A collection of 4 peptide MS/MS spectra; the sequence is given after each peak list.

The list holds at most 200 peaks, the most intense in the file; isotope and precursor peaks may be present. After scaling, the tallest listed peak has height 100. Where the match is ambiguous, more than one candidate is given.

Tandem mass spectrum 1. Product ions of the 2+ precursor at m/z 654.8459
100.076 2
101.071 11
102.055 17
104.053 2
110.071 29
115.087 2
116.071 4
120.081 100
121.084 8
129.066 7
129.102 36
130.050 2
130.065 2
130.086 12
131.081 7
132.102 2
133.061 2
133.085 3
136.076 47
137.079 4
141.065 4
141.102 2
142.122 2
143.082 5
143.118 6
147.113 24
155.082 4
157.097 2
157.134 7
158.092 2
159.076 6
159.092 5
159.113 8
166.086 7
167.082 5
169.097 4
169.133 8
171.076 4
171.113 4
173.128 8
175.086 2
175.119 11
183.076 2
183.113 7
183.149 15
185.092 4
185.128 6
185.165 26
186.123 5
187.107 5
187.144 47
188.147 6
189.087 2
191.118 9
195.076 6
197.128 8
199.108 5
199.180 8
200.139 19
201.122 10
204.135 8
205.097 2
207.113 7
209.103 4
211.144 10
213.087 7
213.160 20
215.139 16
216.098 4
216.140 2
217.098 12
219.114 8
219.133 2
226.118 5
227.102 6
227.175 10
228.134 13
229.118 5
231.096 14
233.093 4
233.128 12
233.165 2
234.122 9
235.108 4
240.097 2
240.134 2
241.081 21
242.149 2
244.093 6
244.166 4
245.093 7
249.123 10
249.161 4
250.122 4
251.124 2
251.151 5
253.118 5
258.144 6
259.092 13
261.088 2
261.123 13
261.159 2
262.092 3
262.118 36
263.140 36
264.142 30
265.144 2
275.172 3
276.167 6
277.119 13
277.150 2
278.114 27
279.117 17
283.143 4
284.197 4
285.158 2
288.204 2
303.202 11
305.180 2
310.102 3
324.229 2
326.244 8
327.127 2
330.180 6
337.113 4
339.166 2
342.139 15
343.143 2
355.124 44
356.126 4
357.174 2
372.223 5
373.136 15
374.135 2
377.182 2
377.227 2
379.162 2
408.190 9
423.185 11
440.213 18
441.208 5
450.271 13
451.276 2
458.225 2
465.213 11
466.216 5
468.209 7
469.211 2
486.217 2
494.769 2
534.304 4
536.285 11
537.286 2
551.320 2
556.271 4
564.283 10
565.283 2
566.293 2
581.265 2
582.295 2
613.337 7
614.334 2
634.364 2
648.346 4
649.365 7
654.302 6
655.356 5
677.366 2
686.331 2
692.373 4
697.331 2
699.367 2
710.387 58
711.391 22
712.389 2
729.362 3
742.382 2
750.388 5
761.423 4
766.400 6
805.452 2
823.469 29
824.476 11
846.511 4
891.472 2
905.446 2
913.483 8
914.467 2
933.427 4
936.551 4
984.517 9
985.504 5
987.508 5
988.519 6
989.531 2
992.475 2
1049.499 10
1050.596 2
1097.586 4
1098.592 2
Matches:
#1 EENILPYFGVK - 98%
Modifications: none | Calculated mass: 1307.6762 Da
Fragment annotation:
m/z 147.113: y1+
m/z 303.202: y3+
m/z 450.271: y4+
m/z 613.337: y5+
m/z 710.387: y6+
m/z 823.469: y7+
m/z 936.551: y8+
m/z 1050.596: y9+
m/z 259.092: b2+
m/z 373.136: b3+
m/z 486.217: b4+
m/z 129.102: y1-H2O+
m/z 130.086: y1-NH3+
m/z 241.081: b2-H2O+
m/z 355.124: b3-H2O+
m/z 468.209: b4-H2O+
m/z 102.055: a1+
m/z 231.096: a2+
m/z 458.225: a4+
m/z 324.229: int(ILP)
m/z 339.166: int(ENI-H2O)
m/z 357.174: int(ENI)
m/z 408.190: int(PYF)
m/z 465.213: int(PYFG)
m/z 564.283: int(PYFGV)
m/z 120.081: imm(F)
m/z 136.076: imm(Y)
m/z 121.084: imm(F) isotope
m/z 137.079: imm(Y) isotope
m/z 356.126: b3-H2O+ isotope
m/z 374.135: b3+ isotope
m/z 451.276: y4+ isotope
m/z 466.216: int(PYFG) isotope
m/z 469.211: b4-H2O+ isotope
m/z 565.283: int(PYFGV) isotope
m/z 614.334: y5+ isotope
m/z 711.391: y6+ isotope
m/z 712.389: y6+ 2nd isotope
m/z 824.476: y7+ isotope

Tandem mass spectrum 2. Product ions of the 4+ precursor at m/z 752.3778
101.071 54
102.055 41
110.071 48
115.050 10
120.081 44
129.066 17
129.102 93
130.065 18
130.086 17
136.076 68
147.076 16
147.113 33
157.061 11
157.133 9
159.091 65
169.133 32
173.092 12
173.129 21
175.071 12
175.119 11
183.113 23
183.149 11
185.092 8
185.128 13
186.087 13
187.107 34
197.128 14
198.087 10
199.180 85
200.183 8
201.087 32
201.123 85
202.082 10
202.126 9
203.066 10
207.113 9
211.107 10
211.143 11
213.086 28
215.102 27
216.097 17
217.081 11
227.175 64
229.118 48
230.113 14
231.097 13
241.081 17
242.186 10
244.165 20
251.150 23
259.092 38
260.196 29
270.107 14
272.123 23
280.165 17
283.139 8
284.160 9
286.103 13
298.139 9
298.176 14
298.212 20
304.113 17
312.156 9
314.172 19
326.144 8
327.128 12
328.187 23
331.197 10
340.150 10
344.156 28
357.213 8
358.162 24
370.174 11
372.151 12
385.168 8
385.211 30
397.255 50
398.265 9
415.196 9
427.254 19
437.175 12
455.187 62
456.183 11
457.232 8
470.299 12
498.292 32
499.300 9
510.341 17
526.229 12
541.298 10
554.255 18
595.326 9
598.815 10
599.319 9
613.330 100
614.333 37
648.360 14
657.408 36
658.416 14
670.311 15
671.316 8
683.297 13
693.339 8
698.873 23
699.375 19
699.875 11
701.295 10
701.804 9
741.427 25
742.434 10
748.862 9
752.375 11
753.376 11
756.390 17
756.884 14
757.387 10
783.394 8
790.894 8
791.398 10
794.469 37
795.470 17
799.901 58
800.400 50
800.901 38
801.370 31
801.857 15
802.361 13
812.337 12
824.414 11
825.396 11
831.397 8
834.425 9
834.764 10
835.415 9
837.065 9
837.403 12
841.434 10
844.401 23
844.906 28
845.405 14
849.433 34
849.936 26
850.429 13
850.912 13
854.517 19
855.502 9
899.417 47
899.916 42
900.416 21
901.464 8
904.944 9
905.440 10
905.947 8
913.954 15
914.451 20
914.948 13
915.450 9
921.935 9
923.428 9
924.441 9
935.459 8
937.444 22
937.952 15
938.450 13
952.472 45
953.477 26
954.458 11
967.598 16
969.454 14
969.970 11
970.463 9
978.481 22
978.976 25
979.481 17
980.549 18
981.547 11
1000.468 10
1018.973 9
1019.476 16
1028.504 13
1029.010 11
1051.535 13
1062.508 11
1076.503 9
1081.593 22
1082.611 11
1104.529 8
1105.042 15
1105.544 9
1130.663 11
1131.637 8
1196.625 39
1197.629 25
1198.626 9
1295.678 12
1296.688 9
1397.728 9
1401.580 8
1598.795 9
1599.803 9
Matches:
#1 ILAEAPDGGQVEEVSDTVDTWHFIHLK - 99%
Modifications: none | Calculated mass: 3005.4771 Da
Fragment annotation:
m/z 147.113: y1+
m/z 260.196: y2+
m/z 397.255: y3+
m/z 510.341: y4+
m/z 657.408: y5+
m/z 794.469: y6+
m/z 980.549: y7+
m/z 1081.593: y8+
m/z 541.298: y8++
m/z 1196.625: y9+
m/z 598.815: y9++
m/z 1295.678: y10+
m/z 698.873: y11++
m/z 756.390: y12++
m/z 1598.795: y13+
m/z 799.901: y13++
m/z 849.433: y14++
m/z 913.954: y15++
m/z 978.481: y16++
m/z 837.065: y22+++
m/z 227.175: b2+
m/z 298.212: b3+
m/z 427.254: b4+
m/z 498.292: b5+
m/z 824.414: b9+
m/z 952.472: b10+
m/z 1051.535: b11+
m/z 129.102: y1-H2O+
m/z 130.086: y1-NH3+
m/z 242.186: y2-H2O+
m/z 790.894: y13-H2O++
m/z 791.398: y13-NH3++
m/z 904.944: y15-H2O++
m/z 969.970: y16-NH3++
m/z 935.459: b10-NH3+
m/z 199.180: a2+
m/z 470.299: a5+
m/z 752.375: precursor++++
m/z 270.107: int(PDG)
m/z 272.123: int(AEA)
m/z 286.103: int(SDT-H2O)
m/z 298.139: int(EAP)
m/z 304.113: int(SDT)
m/z 314.172: int(LAE)
m/z 327.128: int(PDGG)
m/z 340.150: int(VEE-H2O)
m/z 358.162: int(VEE)
m/z 385.211: int(LAEA)
m/z 455.187: int(PDGGQ)
m/z 457.232: int(VEEV)
m/z 554.255: int(PDGGQV)
m/z 101.071: imm(Q)
m/z 102.055: imm(E)
m/z 110.071: imm(H)
m/z 120.081: imm(F)
m/z 159.091: imm(W)
m/z 200.183: a2+ isotope
m/z 499.300: b5+ isotope
m/z 599.319: y9++ isotope
m/z 658.416: y5+ isotope
m/z 699.375: y11++ isotope
m/z 699.875: y11++ 2nd isotope
m/z 795.470: y6+ isotope
m/z 800.400: y13++ isotope
m/z 800.901: y13++ 2nd isotope
m/z 837.403: y22+++ isotope
m/z 849.936: y14++ isotope
m/z 905.440: y15-H2O++ isotope
m/z 905.947: y15-H2O++ 2nd isotope
m/z 914.451: y15++ isotope
m/z 914.948: y15++ 2nd isotope
m/z 915.450: y15++ 3rd isotope
m/z 953.477: b10+ isotope
m/z 978.976: y16++ isotope
m/z 979.481: y16++ 2nd isotope
m/z 981.547: y7+ isotope
m/z 1197.629: y9+ isotope
m/z 1198.626: y9+ 2nd isotope
m/z 1296.688: y10+ isotope
m/z 1599.803: y13+ isotope

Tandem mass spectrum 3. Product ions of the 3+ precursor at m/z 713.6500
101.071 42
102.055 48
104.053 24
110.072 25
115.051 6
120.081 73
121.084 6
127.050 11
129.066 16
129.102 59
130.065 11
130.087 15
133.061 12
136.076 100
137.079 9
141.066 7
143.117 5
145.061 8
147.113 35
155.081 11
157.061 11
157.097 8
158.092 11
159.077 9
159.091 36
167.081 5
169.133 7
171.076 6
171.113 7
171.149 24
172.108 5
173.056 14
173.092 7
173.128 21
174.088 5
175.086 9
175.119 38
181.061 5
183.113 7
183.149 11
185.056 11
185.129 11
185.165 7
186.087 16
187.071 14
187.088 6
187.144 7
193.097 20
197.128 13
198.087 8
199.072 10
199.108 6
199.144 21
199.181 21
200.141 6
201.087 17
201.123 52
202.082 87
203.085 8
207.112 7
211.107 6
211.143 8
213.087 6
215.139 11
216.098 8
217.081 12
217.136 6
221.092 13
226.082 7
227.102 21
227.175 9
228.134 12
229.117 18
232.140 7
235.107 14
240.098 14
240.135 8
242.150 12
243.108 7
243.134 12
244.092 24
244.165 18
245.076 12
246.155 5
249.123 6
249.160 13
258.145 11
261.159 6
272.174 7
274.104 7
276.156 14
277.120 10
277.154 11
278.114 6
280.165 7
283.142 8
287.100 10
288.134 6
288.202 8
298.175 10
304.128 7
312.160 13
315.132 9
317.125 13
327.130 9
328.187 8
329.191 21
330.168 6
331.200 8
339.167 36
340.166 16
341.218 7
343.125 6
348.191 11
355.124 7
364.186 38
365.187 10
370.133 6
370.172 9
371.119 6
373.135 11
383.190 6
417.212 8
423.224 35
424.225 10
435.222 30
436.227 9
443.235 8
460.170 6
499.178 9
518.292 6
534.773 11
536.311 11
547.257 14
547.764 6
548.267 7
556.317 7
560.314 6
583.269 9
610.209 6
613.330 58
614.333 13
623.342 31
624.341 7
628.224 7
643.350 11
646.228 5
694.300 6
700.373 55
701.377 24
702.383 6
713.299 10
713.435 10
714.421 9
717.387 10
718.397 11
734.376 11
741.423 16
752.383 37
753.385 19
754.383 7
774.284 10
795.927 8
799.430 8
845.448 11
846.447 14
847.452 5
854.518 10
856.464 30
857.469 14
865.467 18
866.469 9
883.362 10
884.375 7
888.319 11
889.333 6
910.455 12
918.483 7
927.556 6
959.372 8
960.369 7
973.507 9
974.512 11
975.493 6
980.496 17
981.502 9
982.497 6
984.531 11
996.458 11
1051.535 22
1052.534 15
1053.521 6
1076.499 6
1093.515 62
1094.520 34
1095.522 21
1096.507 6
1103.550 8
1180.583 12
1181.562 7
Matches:
#1 AGDESGEQNAEADIESLFEK - 99%
Modifications: none | Calculated mass: 2137.9288 Da
Fragment annotation:
m/z 147.113: y1+
m/z 276.156: y2+
m/z 423.224: y3+
m/z 536.311: y4+
m/z 623.342: y5+
m/z 752.383: y6+
m/z 865.467: y7+
m/z 980.496: y8+
m/z 1051.535: y9+
m/z 1180.583: y10+
m/z 129.066: b2+
m/z 244.092: b3+
m/z 373.135: b4+
m/z 460.170: b5+
m/z 646.228: b7+
m/z 774.284: b8+
m/z 888.319: b9+
m/z 959.372: b10+
m/z 129.102: y1-H2O+
m/z 130.087: y1-NH3+
m/z 258.145: y2-H2O+
m/z 518.292: y4-H2O+
m/z 734.376: y6-H2O+
m/z 226.082: b3-H2O+
m/z 355.124: b4-H2O+
m/z 499.178: b6-H2O+
m/z 628.224: b7-H2O+
m/z 101.071: a2+
m/z 216.098: a3+
m/z 274.104: int(ESG)
m/z 315.132: int(GEQ)
m/z 330.168: int(IES)
m/z 348.191: int(SLF)
m/z 102.055: imm(E)
m/z 120.081: imm(F)
m/z 121.084: imm(F) isotope
m/z 424.225: y3+ isotope
m/z 624.341: y5+ isotope
m/z 753.385: y6+ isotope
m/z 754.383: y6+ 2nd isotope
m/z 866.469: y7+ isotope
m/z 960.369: b10+ isotope
m/z 981.502: y8+ isotope
m/z 982.497: y8+ 2nd isotope
m/z 1052.534: y9+ isotope

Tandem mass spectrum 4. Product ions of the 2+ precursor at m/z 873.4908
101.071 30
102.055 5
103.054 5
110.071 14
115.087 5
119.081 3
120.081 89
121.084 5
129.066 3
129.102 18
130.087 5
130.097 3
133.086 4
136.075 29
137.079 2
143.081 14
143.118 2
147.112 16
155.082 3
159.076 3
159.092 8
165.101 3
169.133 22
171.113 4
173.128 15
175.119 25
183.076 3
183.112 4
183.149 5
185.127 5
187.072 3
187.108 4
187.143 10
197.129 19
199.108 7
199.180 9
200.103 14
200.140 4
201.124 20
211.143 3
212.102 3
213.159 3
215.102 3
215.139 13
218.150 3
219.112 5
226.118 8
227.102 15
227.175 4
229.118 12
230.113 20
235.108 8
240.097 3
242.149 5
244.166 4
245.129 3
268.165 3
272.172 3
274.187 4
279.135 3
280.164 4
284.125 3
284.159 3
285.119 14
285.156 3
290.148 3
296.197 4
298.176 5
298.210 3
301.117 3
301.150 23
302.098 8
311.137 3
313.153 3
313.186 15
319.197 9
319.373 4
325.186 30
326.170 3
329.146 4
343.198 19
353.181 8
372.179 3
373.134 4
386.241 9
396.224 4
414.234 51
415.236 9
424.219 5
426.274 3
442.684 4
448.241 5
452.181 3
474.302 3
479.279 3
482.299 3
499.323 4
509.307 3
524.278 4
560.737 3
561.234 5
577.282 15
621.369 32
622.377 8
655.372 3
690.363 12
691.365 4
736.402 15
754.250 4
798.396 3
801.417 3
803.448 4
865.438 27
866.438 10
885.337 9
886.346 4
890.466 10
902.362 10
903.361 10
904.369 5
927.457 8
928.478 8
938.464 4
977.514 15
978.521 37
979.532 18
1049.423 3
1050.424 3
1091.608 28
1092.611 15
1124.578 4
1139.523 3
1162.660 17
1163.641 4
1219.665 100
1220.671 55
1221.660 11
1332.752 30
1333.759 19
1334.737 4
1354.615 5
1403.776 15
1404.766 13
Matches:
#1 LTQAIGALIEDFSLVR - 99%
Modifications: none | Calculated mass: 1744.9723 Da
Fragment annotation:
m/z 175.119: y1+
m/z 274.187: y2+
m/z 474.302: y4+
m/z 621.369: y5+
m/z 736.402: y6+
m/z 865.438: y7+
m/z 978.521: y8+
m/z 1091.608: y9+
m/z 1162.660: y10+
m/z 1219.665: y11+
m/z 1332.752: y12+
m/z 1403.776: y13+
m/z 215.139: b2+
m/z 343.198: b3+
m/z 414.234: b4+
m/z 655.372: b7+
m/z 197.129: b2-H2O+
m/z 325.186: b3-H2O+
m/z 326.170: b3-NH3+
m/z 396.224: b4-H2O+
m/z 509.307: b5-H2O+
m/z 187.143: a2+
m/z 386.241: a4+
m/z 129.066: int(GA)
m/z 143.118: int(IG-CO)
m/z 171.113: int(IG)
m/z 173.128: int(SL-CO)
m/z 183.112: int(SL-H2O)
m/z 185.127: int(AI)
m/z 199.180: int(LI-CO)
m/z 200.103: int(QA)
m/z 201.124: int(SL)
m/z 212.102: int(TQ-H2O)
m/z 213.159: int(LV)
m/z 227.175: int(LI)
m/z 230.113: int(TQ)
m/z 235.108: int(FS)
m/z 242.149: int(AIG)
m/z 298.210: int(ALI)
m/z 301.150: int(TQA)
m/z 313.186: int(QAI)
m/z 101.071: imm(Q)
m/z 102.055: imm(E)
m/z 120.081: imm(F)
m/z 121.084: imm(F) isotope
m/z 415.236: b4+ isotope
m/z 622.377: y5+ isotope
m/z 866.438: y7+ isotope
m/z 979.532: y8+ isotope
m/z 1092.611: y9+ isotope
m/z 1220.671: y11+ isotope
m/z 1333.759: y12+ isotope

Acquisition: In terms of species, the sample is from Drosophila melanogaster. Proteins were digested with trypsin. Instrument: Q Exactive (fragmentation by HCD).